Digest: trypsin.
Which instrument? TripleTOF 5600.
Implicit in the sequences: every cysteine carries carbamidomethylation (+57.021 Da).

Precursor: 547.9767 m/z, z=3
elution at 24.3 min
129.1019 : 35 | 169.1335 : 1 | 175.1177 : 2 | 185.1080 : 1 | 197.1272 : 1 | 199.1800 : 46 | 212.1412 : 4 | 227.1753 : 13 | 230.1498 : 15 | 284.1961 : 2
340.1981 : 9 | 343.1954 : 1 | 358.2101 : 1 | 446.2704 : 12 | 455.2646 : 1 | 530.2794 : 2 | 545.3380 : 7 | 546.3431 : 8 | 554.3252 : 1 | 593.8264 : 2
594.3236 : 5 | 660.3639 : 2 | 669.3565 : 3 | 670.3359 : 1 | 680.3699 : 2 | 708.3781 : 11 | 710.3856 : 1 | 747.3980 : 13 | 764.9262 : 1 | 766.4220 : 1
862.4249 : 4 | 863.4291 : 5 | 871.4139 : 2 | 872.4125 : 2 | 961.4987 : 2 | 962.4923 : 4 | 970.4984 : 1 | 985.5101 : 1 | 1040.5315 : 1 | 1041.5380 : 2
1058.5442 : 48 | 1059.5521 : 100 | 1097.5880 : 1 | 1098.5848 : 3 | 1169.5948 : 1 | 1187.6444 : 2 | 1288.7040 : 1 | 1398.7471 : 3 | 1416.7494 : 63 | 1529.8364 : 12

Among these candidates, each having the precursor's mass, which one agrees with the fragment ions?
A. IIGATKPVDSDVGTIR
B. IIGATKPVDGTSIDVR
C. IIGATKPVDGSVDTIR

A, namely IIGATKPVDSDVGTIR.

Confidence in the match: high, 99%
Explained peaks: 175.1177 is y1 | 199.1800 is a2 | 227.1753 is b2 | 284.1961 is b3 | 343.1954 is int. IGAT | 358.2101 is int. GATK | 446.2704 is y4 | 545.3380 is y5 | 593.8264 is y11^2 | 660.3639 is y6 | 669.3565 is b14-17^2 | 708.3781 is y14^2 | 747.3980 is y7 | 764.9262 is y15^2 | 862.4249 is y8 | 961.4987 is y9 | 1040.5315 is y10-18 | 1058.5442 is y10 | 1097.5880 is b11